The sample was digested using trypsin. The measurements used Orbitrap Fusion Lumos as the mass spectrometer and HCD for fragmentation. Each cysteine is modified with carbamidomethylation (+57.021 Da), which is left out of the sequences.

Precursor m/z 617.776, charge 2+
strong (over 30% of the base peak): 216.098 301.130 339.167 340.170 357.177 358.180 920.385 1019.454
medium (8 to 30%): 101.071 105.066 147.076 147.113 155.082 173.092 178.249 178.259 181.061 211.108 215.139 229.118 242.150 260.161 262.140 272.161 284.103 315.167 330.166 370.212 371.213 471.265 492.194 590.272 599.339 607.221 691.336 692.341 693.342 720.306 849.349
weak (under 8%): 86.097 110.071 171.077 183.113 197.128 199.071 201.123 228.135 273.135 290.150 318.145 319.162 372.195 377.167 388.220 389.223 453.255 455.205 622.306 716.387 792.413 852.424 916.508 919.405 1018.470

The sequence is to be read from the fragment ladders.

The uncharged mass of the precursor at m/z 617.776 (2+) is 1233.537 Da.

y ladder as read from the C-terminus, with water plus a proton (19.018) as the base:
y1 147.113: +128.095 = K
y2 262.140: +115.027 = D
y3 377.167: +115.027 = D
y4 492.194: +115.027 = D
y5 607.221: +115.027 = a mass that would fit D
y6 720.306: +113.085 = L/I
y7 849.349: +129.043 = E
y8 920.385: +71.036 = A
y9 1019.454: +99.069 = V
What remains between the final y ion and the whole peptide (MH+)? 215.09 = a gap that fits N + T, or Q + S (order open)

The b series goes from the N-terminus, and its starting value is a proton (1.007):
b2 216.098: +215.091 = a gap that fits N + T, or Q + S (order open)
b3 315.167: +99.069 = V

From these steps alone: {215.091}VAEL{115.027}DDDK. Any L could be I.

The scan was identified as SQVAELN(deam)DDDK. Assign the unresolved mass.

SQ weighs 215.091, for the gap of 215.091.
N(deam) weighs 115.027, for the gap of 115.027.
The peptide's calculated mass is 1233.536 Da.

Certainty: 0.99
Labelled peaks:
86.097	imm(L/I)
101.071	imm(Q)
147.113	y1
199.071	b2-NH3
216.098	b2
262.140	y2
315.167	b3
377.167	y3
492.194	y4
607.221	y5
720.306	y6
849.349	y7
920.385	y8
1019.454	y9